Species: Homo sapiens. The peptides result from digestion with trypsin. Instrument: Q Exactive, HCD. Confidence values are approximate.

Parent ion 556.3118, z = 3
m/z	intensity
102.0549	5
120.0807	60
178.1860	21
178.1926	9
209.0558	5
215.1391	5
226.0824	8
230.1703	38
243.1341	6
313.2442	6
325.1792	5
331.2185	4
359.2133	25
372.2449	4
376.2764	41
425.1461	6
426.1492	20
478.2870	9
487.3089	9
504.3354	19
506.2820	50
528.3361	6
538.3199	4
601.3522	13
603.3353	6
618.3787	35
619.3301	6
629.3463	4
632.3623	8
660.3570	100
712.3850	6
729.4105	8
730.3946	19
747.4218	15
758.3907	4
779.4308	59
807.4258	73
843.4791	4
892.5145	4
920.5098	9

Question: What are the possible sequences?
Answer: [+229.1629]-EFPGFLENQK[+229.1629] - 99%

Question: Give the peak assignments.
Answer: [(102.0549, "immonium E"), (120.0807, "immonium F"), (215.1391, "LE-CO internal"), (230.1703, "cleaved tag"), (243.1341, "LE internal"), (331.2185, "a1"), (359.2133, "b1"), (376.2764, "y1"), (478.2870, "a2"), (487.3089, "y2-NH3"), (504.3354, "y2"), (506.2820, "b2"), (601.3522, "y3-NH3"), (603.3353, "b3"), (618.3787, "y3"), (632.3623, "a4"), (660.3570, "b4"), (729.4105, "y4-H2O"), (730.3946, "y4-NH3"), (747.4218, "y4"), (779.4308, "a5"), (807.4258, "b5"), (843.4791, "y5-NH3"), (892.5145, "a6"), (920.5098, "b6")]

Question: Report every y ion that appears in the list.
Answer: y1, y2, y3 and y4.

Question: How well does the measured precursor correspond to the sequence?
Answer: Using the theoretical m/z of 556.3117, one obtains an error of +0.2 ppm.

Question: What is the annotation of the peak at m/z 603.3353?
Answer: m/z 603.3353: b3, the first 3 residues (EFP), charge 1+.